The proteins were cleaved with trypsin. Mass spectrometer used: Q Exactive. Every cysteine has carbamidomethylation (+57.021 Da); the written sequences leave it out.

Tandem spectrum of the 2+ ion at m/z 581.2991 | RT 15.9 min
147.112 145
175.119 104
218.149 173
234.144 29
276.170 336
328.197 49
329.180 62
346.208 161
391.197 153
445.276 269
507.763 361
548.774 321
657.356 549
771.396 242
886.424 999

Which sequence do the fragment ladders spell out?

With m/z 581.2991 and charge 2+, the precursor has a neutral mass of 1160.584 Da.

The y ions, taken from the C-terminus, build up from water plus a proton (19.018):
y1 147.112: +128.094 = K
y2 218.149: +71.037 = A
y3 346.208: +128.059 = Q
y4 445.276: +99.068 = V
y6 657.356: +212.080 = a gap (could be D + P, in either order)
y7 771.396: +114.040 = N
y8 886.424: +115.028 = D
End of the y ladder to MH+: 275.17 = a gap (could be F + K, in either order)

b series, read from the N-terminus, starting from a proton (1.007):
b2 276.170: +275.163 = a gap (could be F + K, in either order)
b3 391.197: +115.027 = D

From these steps alone: <275.163>DN<212.080>VQAK.

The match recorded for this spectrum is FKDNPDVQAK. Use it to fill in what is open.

FK weighs 275.163, for the gap of 275.163.
PD weighs 212.080, for the gap of 212.080.
Total: 1160.583 Da calculated, 1160.584 Da from the precursor.

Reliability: 99%
Peak annotations:
ion	m/z
y1	147.112
y2	218.149
y3	346.208
y4	445.276
y6	657.356
y6^2+	329.180
y7	771.396
y8	886.424
y9^2+	507.763
b2	276.170
b3	391.197
y3-H2O	328.197